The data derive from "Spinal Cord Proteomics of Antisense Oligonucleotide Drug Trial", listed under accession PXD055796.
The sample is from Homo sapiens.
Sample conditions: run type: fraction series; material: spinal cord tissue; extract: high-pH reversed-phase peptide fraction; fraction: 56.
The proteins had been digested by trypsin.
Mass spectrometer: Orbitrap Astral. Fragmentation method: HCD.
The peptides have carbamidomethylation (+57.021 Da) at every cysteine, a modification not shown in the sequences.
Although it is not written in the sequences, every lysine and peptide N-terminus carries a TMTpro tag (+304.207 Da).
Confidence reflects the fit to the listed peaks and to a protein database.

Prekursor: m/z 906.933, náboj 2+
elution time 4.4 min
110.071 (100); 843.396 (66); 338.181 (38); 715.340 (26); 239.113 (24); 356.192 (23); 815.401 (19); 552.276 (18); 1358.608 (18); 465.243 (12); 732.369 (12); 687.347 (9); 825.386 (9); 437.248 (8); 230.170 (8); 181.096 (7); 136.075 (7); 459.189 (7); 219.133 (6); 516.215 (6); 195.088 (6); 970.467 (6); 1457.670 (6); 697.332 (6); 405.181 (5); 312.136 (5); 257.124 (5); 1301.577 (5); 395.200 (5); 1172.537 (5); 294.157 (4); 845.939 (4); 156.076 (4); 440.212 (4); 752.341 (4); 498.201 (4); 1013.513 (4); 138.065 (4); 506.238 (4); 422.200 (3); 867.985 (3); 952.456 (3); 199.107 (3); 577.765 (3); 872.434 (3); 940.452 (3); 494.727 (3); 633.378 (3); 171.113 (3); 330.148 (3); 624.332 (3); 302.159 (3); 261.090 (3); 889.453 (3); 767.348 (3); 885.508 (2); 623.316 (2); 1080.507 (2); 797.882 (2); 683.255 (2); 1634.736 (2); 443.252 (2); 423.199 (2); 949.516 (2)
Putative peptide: CSYQPTMEGVHTV (confident, 99%)
Calculated monoisotopic mass: 1811.8507 Da | Bond coverage: 10 of 12 | Source protein: Filamin-A (FLNA, P21333) | Measured neutral mass: 1811.851 Da | Termini: one end was not made by the enzyme | Order not fixed by the main ion series: T6-M7, T12-V13
Labelled peaks: {"219.133": "y2", "356.192": "y3", "970.467": "y9", "465.243": "b1", "552.276": "b2", "715.340": "b3", "843.396": "b4", "940.452": "b5", "1172.537": "b7", "1301.577": "b8", "1358.608": "b9", "1457.670": "b10", "338.181": "y3-H2O", "623.316": "y6-H2O", "952.456": "y9-H2O", "1080.507": "y10-H2O", "697.332": "b3-H2O", "825.386": "b4-H2O", "437.248": "a1", "687.347": "a3", "815.401": "a4", "171.113": "internal PT-CO", "181.096": "internal PT-H2O", "199.107": "internal PT", "239.113": "internal HT", "261.090": "internal ME", "294.157": "internal GVH", "312.136": "internal PTM-H2O", "330.148": "internal PTM", "395.200": "internal GVHT", "423.199": "internal EGVH", "459.189": "internal PTME", "516.215": "internal PTMEG", "110.071": "immonium H", "136.075": "immonium Y"}